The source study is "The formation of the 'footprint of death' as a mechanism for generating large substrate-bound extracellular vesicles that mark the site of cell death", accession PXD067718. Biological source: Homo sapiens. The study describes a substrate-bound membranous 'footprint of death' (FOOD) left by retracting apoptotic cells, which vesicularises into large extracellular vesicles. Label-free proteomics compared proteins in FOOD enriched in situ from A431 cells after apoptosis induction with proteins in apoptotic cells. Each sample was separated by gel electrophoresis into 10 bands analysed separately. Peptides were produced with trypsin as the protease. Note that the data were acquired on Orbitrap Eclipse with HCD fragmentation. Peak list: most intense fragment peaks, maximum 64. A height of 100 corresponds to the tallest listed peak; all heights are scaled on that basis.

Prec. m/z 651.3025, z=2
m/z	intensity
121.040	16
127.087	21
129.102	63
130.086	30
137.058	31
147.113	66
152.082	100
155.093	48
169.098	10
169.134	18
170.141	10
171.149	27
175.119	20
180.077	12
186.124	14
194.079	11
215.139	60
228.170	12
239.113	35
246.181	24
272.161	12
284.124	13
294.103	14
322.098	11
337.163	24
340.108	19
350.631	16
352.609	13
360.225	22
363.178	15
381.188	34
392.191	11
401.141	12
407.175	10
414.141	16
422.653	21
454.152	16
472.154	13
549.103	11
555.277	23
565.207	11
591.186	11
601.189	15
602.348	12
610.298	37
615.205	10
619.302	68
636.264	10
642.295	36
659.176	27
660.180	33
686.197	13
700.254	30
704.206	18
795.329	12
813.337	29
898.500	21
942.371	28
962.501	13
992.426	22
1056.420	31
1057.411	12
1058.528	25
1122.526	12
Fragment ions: 147.113 (y1); 246.181 (y2); 360.225 (y3); 602.348 (y5); 962.501 (y8); 1122.526 (y9); 180.077 (b1); 340.108 (b2); 454.152 (b3); 601.189 (b4); 700.254 (b5); 350.631 (b5++); 813.337 (b6); 407.175 (b6++); 942.371 (b7); 1056.420 (b8); 129.102 (y1-H2O); 130.086 (y1-NH3); 228.170 (y2-H2O); 898.500 (y8-CH4SO); 1058.528 (y9-CH4SO); 322.098 (b2-H2O); 795.329 (b6-H2O); 992.426 (b8-CH4SO); 152.082 (a1); 619.302 (prec-CH4SO++); 642.295 (prec-H2O++)
Call: (+42.01)-HC(+57.02)NM(+15.99)VLENVK - 90%
Modified residues: acetylation on the N-terminus, carbamidomethylation on C2 and oxidation on M4
Chemical formula: C53H88N16O18S2
Precursor error: +0.0 ppm
Share of listed intensity explained: 51%
Bonds covered: 9 of 9
Precursor neutral mass: 1300.590 Da
Stretches of unproven order: none